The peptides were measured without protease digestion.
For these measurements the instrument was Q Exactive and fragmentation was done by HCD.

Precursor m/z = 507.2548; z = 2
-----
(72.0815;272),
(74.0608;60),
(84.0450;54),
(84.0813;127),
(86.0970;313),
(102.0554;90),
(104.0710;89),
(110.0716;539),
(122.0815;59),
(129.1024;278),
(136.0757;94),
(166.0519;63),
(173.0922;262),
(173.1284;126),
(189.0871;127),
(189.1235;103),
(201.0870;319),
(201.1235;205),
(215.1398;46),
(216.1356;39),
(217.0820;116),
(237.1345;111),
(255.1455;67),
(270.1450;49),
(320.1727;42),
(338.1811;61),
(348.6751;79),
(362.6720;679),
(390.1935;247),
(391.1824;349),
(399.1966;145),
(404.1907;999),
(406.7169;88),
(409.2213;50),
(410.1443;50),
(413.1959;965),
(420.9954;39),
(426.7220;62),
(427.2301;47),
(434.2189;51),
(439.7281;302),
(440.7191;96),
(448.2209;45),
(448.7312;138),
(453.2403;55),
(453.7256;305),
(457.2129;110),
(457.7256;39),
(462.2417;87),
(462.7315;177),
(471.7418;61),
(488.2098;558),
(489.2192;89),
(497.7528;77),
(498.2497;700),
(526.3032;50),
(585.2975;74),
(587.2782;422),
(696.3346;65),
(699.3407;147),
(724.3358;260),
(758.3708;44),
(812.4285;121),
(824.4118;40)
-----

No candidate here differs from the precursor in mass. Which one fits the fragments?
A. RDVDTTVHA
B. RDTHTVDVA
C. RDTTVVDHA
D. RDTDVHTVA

D = RDTDVHTVA. Match counts for b and y ions: 3 for A, 3 for B, 1 for C and 9 for D.

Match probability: 0.99
Matched peaks: 404.1907: b7-18^2, 413.1959: b7^2, 498.2497: precursor-18^2, 362.6720: b6^2, 488.2098: b4, 110.0716: imm(H), 587.2782: b5, 453.7256: b8-18^2, 72.0815: imm(V), 724.3358: b6, 201.1235: internal-TV, 462.7315: b8^2, 189.0871: internal-DT-28, 173.1284: internal-TV-28, 217.0820: internal-DT, 237.1345: internal-VH, 189.1235: y2, 338.1811: internal-VHT, 74.0608: imm(T), 526.3032: y5, 409.2213: y4-18, 427.2301: y4, 320.1727: internal-VHT-18